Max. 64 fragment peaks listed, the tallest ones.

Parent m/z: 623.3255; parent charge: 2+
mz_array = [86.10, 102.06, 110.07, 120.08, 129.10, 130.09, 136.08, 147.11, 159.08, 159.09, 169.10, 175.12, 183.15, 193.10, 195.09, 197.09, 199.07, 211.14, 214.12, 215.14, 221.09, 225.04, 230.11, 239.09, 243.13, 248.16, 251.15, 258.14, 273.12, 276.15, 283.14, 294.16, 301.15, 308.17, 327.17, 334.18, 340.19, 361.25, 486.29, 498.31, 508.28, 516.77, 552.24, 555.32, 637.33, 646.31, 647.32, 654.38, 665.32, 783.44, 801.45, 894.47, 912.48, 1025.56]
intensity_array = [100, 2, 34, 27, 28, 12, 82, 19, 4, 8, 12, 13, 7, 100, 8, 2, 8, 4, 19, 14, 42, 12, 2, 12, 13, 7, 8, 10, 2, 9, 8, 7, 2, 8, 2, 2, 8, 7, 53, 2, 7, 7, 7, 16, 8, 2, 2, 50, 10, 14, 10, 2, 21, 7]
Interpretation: GYLEEVGHLTK (confident)
Mods: none | Chemical formula: C56H88N14O18 | Theoretical neutral mass: 1244.6401 Da | Matched intensity: 68% | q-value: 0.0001 | Measured neutral mass: 1244.636 Da | Order not fixed by the main ion series: G1-Y2
Marked peaks: 86.10 -> imm L/I | 193.10 -> a2 | 136.08 -> imm Y | 654.38 -> y6 | 221.09 -> b2 | 110.07 -> imm H | 129.10 -> y1-H2O | 912.48 -> y8 | 147.11 -> y1 | 555.32 -> y5 | 783.44 -> y7 | 215.14 -> int LT | 243.13 -> int LE | 130.09 -> y1-NH3 | 251.15 -> int HL | 308.17 -> int GHL | 195.09 -> int GH | 361.25 -> y3 | 248.16 -> y2 | 1025.56 -> y9 | 294.16 -> int VGH | 334.18 -> b3 | 894.47 -> y8-H2O | 498.31 -> y4 | 102.06 -> imm E

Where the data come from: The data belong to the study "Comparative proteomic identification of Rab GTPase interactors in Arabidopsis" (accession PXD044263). Sample organism: Arabidopsis thaliana. The sample: strain: Col-0; material: roots; treatment: naphthyl acetic acid; dose: 5 µM; time: 3 days after treatment (17 days growth); medium: 0.3x Murashige and Skoog, 1% sucrose, liquid; extract: anti-GFP co-immunoprecipitation of crosslinked microsomes. The protease used was trypsin. These spectra were measured on Q Exactive.